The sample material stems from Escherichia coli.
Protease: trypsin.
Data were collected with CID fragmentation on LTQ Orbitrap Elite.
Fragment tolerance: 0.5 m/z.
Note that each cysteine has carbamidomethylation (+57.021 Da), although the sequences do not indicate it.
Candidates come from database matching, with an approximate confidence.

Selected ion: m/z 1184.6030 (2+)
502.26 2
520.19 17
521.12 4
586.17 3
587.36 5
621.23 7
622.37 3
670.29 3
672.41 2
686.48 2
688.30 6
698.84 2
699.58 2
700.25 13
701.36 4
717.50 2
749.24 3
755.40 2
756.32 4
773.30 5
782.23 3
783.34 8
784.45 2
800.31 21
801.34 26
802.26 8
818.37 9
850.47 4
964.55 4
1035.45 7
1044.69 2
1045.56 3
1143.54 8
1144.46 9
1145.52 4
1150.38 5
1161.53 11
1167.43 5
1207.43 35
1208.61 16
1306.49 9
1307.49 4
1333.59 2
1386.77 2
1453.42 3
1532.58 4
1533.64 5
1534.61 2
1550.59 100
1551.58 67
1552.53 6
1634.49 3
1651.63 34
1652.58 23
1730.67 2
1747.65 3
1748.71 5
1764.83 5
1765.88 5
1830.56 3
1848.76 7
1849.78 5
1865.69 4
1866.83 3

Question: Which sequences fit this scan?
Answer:
* GFIANTLTPFVGDANTQTPEFK - secure

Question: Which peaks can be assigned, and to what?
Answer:
y14+: 1550.59
y14+ M+1: 1551.58
y11+: 1207.43
y15+: 1651.63
b8-NH3+: 801.34
y15+ M+1: 1652.58
b8-H2O+: 800.31
y4+: 520.19
y11+ M+1: 1208.61
b7-NH3+: 700.25
b11+: 1161.53
y12+: 1306.49
b8+: 818.37
b11-NH3+: 1144.46
b11-H2O+: 1143.54
b8-NH3+ M+1: 802.26
y5+: 621.23
y9+: 1035.45
y16+: 1764.83
y16+ M+1: 1765.88
y10+: 1150.38
y14-NH3+: 1533.64
y14-H2O+: 1532.58
b11-NH3+ M+1: 1145.52
y12+ M+1: 1307.49
b7-NH3+ M+1: 701.36
y4+ M+1: 521.12
y7+: 850.47
b6-H2O+: 586.17
y5+ M+1: 622.37
b10-NH3+: 1045.56
y6+: 749.24
y4-H2O+: 502.26
b17-NH3+: 1730.67
b13+: 1333.59
y14-NH3+ M+1: 1534.61

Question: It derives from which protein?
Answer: Formate dehydrogenase-O major subunit (fdoG, P32176), residues 986 to 1007.